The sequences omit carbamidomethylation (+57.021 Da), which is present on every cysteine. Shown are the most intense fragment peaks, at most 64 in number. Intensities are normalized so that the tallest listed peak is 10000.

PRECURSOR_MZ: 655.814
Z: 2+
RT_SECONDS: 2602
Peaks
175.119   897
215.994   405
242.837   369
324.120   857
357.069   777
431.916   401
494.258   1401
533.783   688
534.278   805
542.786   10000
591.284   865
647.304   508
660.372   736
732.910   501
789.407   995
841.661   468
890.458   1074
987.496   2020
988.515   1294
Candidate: [Gln->pyro-Glu]-QDPPTEEEVKR (confidence 99%)
Molecular formula: C55H87N15O22 | Matched intensity: 72% | Bonds covered: 6 of 10 | Source protein: Exopolyphosphatase (ppx, O67040) | Observed mass: 1309.613 Da
Labelled peaks: 175.12 [y1+], 324.12 [b3+], 494.26 [y8++], 533.78 [y9-H2O++], 534.28 [y9-NH3++], 542.79 [y9++], 647.30 [parent-NH3++], 660.37 [y5+], 789.41 [y6+], 890.46 [y7+]

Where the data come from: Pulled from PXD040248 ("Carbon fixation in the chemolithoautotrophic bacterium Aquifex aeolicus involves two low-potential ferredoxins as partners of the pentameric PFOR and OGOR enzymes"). Source species: Aquifex aeolicus. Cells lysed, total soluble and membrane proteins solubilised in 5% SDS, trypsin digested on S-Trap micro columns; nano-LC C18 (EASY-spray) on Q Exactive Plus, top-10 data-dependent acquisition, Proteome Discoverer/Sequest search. Recorded for this sample: strain: VF5; material: cells; medium: SME mineral medium with thiosulfate under H2/CO2; time: late exponential phase; extract: total protein extract (5% SDS), S-Trap digestion. Protein digestion was performed with trypsin. The spectra were recorded with HCD fragmentation.